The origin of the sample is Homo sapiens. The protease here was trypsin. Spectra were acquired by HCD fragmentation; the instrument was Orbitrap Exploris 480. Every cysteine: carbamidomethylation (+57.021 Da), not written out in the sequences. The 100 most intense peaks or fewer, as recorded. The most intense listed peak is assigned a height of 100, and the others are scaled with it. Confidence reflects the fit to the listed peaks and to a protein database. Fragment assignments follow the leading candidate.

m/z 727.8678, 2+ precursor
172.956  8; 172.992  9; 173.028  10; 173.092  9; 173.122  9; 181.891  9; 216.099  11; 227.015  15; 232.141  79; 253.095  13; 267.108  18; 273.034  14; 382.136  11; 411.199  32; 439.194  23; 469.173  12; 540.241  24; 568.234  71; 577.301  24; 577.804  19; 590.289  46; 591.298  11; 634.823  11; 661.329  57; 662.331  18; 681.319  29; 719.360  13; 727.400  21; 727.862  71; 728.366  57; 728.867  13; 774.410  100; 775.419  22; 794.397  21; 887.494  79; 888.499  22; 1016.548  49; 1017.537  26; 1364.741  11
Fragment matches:
| m/z | ion |
|---|---|
| 232.141 | y_2 +GR |
| 590.289 | y_6 |
| 661.329 | y_7 +A |
| 774.410 | y_8 +L |
| 887.494 | y_9 +I |
| 577.301 | y_11++ +HE |
| 439.194 | b_4 |
| 568.234 | b_5 +E |
| 681.319 | b_6 +I |
| 794.397 | b_7 +L |
| 411.199 | a_4 |
| 540.241 | a_5 |
| 727.862 | precursor++ |
| 216.099 | internal AGS |
| 253.095 | internal DH |
| 267.108 | internal HE |
| 382.136 | internal DHE |
| 577.804 | y_11++ 13C |
| 662.331 | y_7 13C |
| 728.366 | precursor++ 13C |
| 728.867 | precursor++ 13C2 |
| 775.419 | y_8 13C |
| 888.499 | y_9 13C |
Peptide matches:
1) VSDHEILAGSVDGR - very strong, 99%
Calculated mass: 1453.7161 Da
Error: +3.4 ppm
Matched intensity: 78%
Cleavages seen: 7 of 13
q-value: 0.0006
From protein: WD repeat domain-containing protein 83 (WDR83, Q9BRX9)
Protein positions: 161-174
Taxon: Homo sapiens